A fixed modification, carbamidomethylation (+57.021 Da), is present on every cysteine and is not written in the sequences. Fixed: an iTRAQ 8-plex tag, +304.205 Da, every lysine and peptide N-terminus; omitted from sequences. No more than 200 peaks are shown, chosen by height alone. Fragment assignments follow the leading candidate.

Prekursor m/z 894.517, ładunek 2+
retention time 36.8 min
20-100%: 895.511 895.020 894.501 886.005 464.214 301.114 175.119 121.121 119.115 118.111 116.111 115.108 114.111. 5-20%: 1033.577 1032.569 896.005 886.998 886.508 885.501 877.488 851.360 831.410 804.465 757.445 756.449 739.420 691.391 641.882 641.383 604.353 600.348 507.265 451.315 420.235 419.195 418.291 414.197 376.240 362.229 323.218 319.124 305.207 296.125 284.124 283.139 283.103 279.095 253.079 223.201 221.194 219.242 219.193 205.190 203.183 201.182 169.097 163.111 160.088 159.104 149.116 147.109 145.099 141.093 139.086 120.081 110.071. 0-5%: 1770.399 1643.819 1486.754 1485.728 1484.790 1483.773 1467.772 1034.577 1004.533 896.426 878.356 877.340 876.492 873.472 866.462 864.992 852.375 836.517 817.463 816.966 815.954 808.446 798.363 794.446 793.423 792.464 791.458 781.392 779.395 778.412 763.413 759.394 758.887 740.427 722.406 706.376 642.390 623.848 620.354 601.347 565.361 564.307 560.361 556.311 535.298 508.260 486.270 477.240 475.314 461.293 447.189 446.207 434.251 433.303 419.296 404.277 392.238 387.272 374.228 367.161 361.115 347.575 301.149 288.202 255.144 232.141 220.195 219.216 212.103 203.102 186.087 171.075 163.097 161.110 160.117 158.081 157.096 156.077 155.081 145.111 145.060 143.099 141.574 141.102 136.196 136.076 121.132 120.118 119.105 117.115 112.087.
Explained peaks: 175.119 y1 +R | 288.202 y2 +L | 600.348 y5 +PNT | 756.449 y6 +R | 641.383 y11^2 | 392.238 b1 +S | 507.265 b2 +D | 620.354 b3 +L | 691.391 b4 +A | 804.465 b5 +I | 1032.569 b7 +ID | 486.270 y4-NH3 | 739.420 y6-NH3 | 1483.773 b11-NH3 | 885.501 prec-H2O^2 | 886.005 prec-NH3^2 | 112.087 imm(R-NH3) | 114.111 reporter | 115.108 reporter | 116.111 reporter | 117.115 reporter | 118.111 reporter | 119.105 reporter | 119.115 reporter | 120.118 reporter | 121.121 reporter | 601.347 y5 13C | 641.882 y11^2 13C | 642.390 y11^2 13C2 | 740.427 y6-NH3 13C | 886.508 prec-NH3^2 13C | 1033.577 b7 13C | 1034.577 b7 13C2
Putative peptide: SDLAIIDRPNTLR (confidence 99%)
Modifications: only the fixed ones | Calculated monoisotopic mass: 1787.0208 Da | Matched intensity: 36% | Cleavages seen: 9 of 12 | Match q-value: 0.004 | Source protein: Lectin A isoform 1 (C7M84_010519, A0A3R7M3U8) | Protein's organism: Penaeus vannamei | Measured neutral mass: 1787.019 Da | Order not fixed by the main ion series: I6-D7, P9-T11

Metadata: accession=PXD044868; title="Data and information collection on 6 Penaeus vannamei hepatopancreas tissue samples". The sample is from Penaeus vannamei. Digestion protease: trypsin. The spectra were recorded on Q Exactive HF.